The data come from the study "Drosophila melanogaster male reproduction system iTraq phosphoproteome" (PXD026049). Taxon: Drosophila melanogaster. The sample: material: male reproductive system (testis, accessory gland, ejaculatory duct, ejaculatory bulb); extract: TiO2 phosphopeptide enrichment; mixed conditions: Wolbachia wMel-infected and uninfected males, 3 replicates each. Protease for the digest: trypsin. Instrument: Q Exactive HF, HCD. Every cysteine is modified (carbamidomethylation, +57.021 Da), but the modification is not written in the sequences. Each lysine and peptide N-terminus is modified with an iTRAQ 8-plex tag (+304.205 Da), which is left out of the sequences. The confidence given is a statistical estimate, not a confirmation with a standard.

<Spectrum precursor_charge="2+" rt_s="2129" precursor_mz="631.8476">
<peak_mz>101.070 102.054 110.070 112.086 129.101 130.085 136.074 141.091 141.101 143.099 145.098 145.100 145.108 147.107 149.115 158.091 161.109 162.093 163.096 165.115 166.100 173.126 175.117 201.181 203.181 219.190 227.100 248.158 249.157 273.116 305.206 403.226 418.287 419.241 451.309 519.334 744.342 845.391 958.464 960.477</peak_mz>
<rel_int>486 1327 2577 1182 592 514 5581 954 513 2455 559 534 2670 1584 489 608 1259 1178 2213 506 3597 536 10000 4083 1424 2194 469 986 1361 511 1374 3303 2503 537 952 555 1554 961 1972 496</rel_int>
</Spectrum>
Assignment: LTPEDIDR (98%)
Modified residues: only the fixed ones
Calculated monoisotopic mass: 1261.6821 Da
Precursor mass error: -1.1 ppm
Intensity explained: 29%
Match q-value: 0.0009
Order taken from the database: P3-D5, I6-D7
Matched peaks: 102.05 imm E; 112.09 imm R-NH3; 158.09 y1-NH3; 175.12 y1; 273.12 y2-NH3; 403.23 y3; 744.34 y6; 845.39 y7